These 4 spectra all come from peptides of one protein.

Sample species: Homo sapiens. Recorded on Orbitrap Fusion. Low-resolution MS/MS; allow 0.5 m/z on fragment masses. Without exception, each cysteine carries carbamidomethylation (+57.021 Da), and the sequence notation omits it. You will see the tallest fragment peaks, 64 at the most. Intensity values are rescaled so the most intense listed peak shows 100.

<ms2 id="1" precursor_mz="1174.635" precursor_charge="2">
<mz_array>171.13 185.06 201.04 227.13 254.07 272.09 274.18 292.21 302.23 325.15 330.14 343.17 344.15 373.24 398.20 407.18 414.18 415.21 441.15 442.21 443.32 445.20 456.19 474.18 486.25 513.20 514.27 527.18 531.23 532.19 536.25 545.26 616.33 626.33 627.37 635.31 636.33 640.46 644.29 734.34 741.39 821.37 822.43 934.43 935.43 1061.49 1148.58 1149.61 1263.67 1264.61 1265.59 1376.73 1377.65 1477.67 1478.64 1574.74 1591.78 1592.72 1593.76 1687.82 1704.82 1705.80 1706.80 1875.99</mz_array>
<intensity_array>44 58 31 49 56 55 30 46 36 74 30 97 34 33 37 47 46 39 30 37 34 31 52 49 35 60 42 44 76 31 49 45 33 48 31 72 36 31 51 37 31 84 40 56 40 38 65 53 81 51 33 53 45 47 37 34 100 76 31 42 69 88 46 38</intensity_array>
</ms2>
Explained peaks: y2 +HK[Label:13C(6)15N(2)] (292.21), y3 +D (407.18), y4 +E (536.25), y5 +V (635.31), y6 +V (734.34), y7 +S (821.37), y8 +L (934.43), y10 +TL (1148.58), y11 +D (1263.67), y12 +I (1376.73), y13 +T (1477.67), y14 +N (1591.78), y15 +L (1704.82), b2 +AV (171.13), b3 +T (272.09), b4 +A (343.17), b5 +M (474.18), b6 +G (531.23), b7 +I (644.29), y2-18 (274.18), b3-18 (254.07), b4-18 (325.15), b5-18 (456.19), b6-18 (513.20), b7-18 (626.33), a7 (616.33), b6 iso1 (532.19), y5 iso1 (636.33), y7 iso1 (822.43), y8 iso1 (935.43), y10 iso1 (1149.61), y11 iso1 (1264.61), y12 iso1 (1377.65), y13 iso1 (1478.64), y14 iso1 (1592.72), y15 iso1 (1705.80)
Hits:
1. AVTAMGILNTIDTLLSVVEDHK[Label:13C(6)15N(2)] | confident, 99%

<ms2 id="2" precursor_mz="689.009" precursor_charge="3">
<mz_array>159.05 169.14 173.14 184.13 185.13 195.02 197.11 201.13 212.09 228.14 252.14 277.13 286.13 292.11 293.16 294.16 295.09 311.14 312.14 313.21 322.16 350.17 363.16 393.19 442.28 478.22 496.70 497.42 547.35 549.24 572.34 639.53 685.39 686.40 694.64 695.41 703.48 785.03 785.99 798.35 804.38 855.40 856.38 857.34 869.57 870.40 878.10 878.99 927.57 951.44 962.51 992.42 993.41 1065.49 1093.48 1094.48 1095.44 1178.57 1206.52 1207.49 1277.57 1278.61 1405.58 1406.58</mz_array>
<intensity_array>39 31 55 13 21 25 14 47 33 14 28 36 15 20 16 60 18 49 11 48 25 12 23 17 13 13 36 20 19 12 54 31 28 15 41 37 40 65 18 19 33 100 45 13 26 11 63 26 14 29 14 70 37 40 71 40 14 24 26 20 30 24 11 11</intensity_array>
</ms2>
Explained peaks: y1 +R[Label:13C(6)15N(4)] (185.13), y2 +Q (313.21), y3 +E (442.28), y4^2+ +E (286.13), y5 +N (685.39), y6 +L (798.35), y7 +G (855.40), y8 +H (992.42), y8^2+ (496.70), y9 +T (1093.48), y9^2+ (547.35), y10 +L (1206.52), y11 +A (1277.57), y11^2+ (639.53), y12 +Q (1405.58), y12^2+ (703.48), y13^2+ +Y (785.03), y14^2+ +W (878.10), y15^2+ +V (927.57), b2 +NP (212.09), b3 +V (311.14), b2-17 (195.02), b3-17 (294.16), a2 (184.13), immonium W (159.05), y5 iso1 (686.40), y7 iso1 (856.38), y8 iso1 (993.41), y9 iso1 (1094.48), y10 iso1 (1207.49), y11 iso1 (1278.61), y12 iso1 (1406.58)
Hits:
1. NPVWYQALTHGLNEEQR[Label:13C(6)15N(4)] | confident, 99%

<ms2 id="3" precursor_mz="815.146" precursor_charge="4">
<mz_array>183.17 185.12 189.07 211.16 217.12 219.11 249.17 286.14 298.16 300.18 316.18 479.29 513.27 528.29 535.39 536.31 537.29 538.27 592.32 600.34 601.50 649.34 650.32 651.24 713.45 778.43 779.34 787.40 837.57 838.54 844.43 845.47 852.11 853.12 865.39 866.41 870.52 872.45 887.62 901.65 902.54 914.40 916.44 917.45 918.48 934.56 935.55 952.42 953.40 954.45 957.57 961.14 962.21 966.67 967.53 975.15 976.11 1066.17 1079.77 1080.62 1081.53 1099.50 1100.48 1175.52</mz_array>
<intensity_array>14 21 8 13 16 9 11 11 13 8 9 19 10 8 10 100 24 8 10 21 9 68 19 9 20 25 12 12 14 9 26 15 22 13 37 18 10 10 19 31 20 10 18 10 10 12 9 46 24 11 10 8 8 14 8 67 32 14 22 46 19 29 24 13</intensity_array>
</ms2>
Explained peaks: y1 +R[Label:13C(6)15N(4)] (185.12), y2 +M (316.18), y3 +Y (479.29), y4 +G (536.31), y5 +L (649.34), y6 +E (778.43), y7 +S (865.39), y8 +S (952.42), y9 +F (1099.50), b4 (528.29), b6 +QM (787.40), b7 +E (916.44), b13^2+ (852.11), b14^2+ +V (901.65), b15^2+ +F (975.15), y2-18 (298.16), a2 (249.17), y4 iso1 (537.29), y5 iso1 (650.32), y6 iso1 (779.34), y7 iso1 (866.41), b7 iso1 (917.45), y8 iso1 (953.40), y9 iso1 (1100.48)
Hits:
1. IYK[Label:13C(6)15N(2)]DQMEYMLQNHVFPLFSSELGYMR[Label:13C(6)15N(4)] | confident, 99%

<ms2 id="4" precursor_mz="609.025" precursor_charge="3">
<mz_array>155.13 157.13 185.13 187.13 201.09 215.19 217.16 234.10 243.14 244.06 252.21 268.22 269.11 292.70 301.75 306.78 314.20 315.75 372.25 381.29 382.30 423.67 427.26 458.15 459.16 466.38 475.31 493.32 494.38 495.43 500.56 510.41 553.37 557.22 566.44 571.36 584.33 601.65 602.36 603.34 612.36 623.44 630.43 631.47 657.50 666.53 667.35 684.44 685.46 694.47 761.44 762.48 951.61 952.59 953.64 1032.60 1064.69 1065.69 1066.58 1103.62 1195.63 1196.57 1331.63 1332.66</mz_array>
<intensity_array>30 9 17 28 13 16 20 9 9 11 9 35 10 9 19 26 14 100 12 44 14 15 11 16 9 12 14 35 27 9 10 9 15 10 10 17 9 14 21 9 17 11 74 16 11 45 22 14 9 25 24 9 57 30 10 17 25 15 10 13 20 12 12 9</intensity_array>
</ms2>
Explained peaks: y1 +K[Label:13C(6)15N(2)] (155.13), y2 +L (268.22), y3 +L (381.29), y4 +I (494.38), y5 +E (623.44), y6 +A (694.47), y9 +GSL (951.61), y10 +I (1064.69), y11 +M (1195.63), b2 +K[Label:13C(6)15N(2)]D (252.21), b5 +GAL (493.32), b6 +H (630.43), b6^2+ (315.75), b7 +M (761.44), b9^2+ +IG (466.38), b11^2+ +SL (566.44), b13 +AE (1331.63), b13^2+ (666.53), b2-18 (234.10), b5-18 (475.31), b6-18 (612.36), b13-18^2+ (657.50), y3 iso1 (382.30), y4 iso1 (495.43), b6 iso1 (631.47), b7 iso1 (762.48), y9 iso1 (952.59), y10 iso1 (1065.69), y11 iso1 (1196.57), b13 iso1 (1332.66)
Hits:
1. K[Label:13C(6)15N(2)]DGALHMIGSLAEILLK[Label:13C(6)15N(2)] | confident, 99%

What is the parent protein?
Importin-7 (IPO7, O95373).

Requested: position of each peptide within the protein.
KDGALHMIGSLAEILLK (429-445), IYKDQMEYMLQNHVFPLFSSELGYMR (448-473), AVTAMGILNTIDTLLSVVEDHK (605-626), NPVWYQALTHGLNEEQR (973-989).

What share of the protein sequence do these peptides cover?
That is 82 of 1038 residues, so 8%.